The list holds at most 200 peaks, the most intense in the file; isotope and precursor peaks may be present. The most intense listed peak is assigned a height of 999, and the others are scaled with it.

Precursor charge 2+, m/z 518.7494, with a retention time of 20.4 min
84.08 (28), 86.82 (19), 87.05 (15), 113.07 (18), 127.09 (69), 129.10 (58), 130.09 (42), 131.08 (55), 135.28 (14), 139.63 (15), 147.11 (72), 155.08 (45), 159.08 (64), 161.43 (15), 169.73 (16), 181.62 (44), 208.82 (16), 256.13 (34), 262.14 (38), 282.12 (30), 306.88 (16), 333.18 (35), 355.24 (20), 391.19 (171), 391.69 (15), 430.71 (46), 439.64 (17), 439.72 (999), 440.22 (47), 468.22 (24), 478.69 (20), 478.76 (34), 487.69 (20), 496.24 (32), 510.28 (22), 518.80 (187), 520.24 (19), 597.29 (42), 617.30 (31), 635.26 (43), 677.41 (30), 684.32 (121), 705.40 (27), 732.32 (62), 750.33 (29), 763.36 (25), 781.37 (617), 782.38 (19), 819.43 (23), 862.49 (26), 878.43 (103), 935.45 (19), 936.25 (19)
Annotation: 84.08 imm. K-NH3; 127.09 internal GP-CO; 129.10 y(1)-H2O; 130.09 y(1)-NH3; 131.08 a(2); 147.11 y(1); 155.08 internal GP; 159.08 b(2); 256.13 b(3); 262.14 y(2); 333.18 y(3); 391.19 y(7)++; 430.71 y(8)-H2O++; 439.72 y(8)++; 440.22 y(8)++ M+1; 468.22 y(9)++; 496.24 y(4); 520.24 internal PSTYA; 597.29 y(5); 635.26 internal PSTYAD; 684.32 y(6); 763.36 y(7)-H2O; 781.37 y(7); 782.38 y(7) M+1; 878.43 y(8); 935.45 y(9)
Possible sequences:
1) TGPPSTYADK (99%)
PTMs: none | Chemical formula: C45H69N11O17 | Precursor mass error: -2.9 ppm | Share of listed intensity explained: 78% | Precursor neutral mass: 1035.484 Da | Order taken from the database: none

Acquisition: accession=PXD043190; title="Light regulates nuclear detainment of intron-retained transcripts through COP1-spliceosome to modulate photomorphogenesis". This one is from Arabidopsis thaliana. Experimental condition: genotype: DCS1 overexpression (YFP tag); treatment: immunoprecipitation bait DCS1 (YFP tag). enzyme=trypsin. The spectra come from Orbitrap Fusion, and fragmentation was by HCD.